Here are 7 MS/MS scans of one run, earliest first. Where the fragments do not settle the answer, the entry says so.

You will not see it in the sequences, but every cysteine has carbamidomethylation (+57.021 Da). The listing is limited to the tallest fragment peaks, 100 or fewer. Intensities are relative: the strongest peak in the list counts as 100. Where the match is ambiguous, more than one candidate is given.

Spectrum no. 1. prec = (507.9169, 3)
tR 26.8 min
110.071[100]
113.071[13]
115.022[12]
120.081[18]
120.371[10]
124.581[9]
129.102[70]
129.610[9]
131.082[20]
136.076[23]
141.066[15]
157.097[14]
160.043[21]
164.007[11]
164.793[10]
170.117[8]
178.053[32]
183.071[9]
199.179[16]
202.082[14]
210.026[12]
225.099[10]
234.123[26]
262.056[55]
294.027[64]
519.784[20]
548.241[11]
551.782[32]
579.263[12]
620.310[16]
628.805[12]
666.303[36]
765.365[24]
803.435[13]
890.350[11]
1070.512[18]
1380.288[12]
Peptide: HSNIPAHVSPCFR (fairly high)
Ions assigned: {"110.071": "imm H", "120.081": "imm F", "225.099": "b2", "579.263": "y4", "620.310": "b6", "666.303": "y5", "765.365": "y6", "1070.512": "y9"}

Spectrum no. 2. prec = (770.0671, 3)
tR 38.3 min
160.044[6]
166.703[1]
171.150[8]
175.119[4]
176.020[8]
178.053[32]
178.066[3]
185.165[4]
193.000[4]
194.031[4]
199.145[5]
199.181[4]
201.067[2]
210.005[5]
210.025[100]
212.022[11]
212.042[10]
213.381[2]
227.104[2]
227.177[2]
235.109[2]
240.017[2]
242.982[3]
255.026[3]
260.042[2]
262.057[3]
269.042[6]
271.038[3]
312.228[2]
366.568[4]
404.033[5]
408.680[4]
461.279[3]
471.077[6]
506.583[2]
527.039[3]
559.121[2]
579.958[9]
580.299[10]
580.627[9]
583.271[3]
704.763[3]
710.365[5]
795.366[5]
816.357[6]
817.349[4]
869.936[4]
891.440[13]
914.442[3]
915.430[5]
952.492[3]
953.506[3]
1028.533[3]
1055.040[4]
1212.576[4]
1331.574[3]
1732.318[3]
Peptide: not identified

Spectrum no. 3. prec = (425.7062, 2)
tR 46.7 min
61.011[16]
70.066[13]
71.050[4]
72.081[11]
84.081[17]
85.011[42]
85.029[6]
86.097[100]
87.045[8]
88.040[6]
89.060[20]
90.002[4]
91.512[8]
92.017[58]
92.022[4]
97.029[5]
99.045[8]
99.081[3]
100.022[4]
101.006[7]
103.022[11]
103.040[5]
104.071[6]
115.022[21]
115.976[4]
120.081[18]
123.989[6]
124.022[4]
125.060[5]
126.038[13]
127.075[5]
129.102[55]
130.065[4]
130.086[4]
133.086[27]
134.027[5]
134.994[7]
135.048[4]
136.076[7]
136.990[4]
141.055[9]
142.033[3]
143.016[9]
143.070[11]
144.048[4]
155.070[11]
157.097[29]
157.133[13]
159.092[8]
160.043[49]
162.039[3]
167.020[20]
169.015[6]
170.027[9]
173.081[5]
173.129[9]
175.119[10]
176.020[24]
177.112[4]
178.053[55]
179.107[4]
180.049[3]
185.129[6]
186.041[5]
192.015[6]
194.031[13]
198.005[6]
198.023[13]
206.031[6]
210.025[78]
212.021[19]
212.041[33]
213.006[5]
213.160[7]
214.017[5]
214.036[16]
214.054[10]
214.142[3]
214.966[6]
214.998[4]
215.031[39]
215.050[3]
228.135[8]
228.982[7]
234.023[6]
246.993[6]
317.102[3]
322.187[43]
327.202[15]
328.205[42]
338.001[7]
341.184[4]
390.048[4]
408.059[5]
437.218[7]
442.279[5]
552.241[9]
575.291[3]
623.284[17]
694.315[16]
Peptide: no peptide assigned

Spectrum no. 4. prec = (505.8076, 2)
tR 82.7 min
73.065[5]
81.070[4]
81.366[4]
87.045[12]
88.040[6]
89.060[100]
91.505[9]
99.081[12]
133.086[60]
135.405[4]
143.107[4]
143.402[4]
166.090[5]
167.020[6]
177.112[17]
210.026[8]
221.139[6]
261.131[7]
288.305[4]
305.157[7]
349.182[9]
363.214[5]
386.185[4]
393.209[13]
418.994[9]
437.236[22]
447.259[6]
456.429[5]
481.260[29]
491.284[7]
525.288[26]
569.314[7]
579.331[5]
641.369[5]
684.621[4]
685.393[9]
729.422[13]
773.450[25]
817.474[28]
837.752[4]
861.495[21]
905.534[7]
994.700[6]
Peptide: unknown

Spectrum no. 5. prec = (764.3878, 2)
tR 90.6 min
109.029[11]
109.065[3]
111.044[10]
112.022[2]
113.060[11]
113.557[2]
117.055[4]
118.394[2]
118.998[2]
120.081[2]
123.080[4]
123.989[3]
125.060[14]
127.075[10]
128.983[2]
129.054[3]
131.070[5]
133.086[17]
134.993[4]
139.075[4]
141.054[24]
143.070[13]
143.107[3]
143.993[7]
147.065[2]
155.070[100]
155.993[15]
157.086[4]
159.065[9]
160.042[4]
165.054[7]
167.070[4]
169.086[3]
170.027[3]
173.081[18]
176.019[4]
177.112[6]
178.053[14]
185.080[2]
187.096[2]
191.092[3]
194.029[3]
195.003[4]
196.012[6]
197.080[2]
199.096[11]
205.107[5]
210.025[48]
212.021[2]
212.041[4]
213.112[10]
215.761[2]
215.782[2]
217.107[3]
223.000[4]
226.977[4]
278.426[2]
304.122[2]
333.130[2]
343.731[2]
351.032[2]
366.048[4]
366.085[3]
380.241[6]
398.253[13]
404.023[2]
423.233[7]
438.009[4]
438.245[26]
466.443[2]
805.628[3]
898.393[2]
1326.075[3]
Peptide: no peptide assigned

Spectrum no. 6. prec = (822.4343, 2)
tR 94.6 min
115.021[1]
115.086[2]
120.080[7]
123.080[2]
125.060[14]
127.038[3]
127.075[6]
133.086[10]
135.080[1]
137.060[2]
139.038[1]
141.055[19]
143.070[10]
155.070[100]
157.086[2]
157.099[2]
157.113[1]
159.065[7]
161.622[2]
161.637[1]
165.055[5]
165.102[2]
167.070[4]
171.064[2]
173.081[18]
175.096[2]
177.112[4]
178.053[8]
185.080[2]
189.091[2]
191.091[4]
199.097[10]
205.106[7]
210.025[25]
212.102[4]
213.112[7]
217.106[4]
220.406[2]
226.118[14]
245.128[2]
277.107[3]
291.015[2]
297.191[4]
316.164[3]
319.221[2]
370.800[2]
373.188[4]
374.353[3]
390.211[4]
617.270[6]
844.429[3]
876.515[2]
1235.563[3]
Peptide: no confident match

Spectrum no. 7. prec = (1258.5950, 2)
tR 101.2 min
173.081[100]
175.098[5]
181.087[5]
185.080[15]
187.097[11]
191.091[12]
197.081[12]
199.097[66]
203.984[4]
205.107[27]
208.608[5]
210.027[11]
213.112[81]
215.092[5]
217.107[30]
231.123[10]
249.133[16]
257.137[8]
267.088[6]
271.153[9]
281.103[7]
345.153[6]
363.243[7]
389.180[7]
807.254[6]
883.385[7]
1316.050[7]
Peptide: unknown

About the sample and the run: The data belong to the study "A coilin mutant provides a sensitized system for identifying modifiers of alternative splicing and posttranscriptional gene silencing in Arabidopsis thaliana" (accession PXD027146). The specimen is from Arabidopsis thaliana. Experimental condition: strain: Col-0; material: seedlings; time: 2 weeks old. enzyme=trypsin. Precursors were fragmented using HCD; instrument: Q Exactive.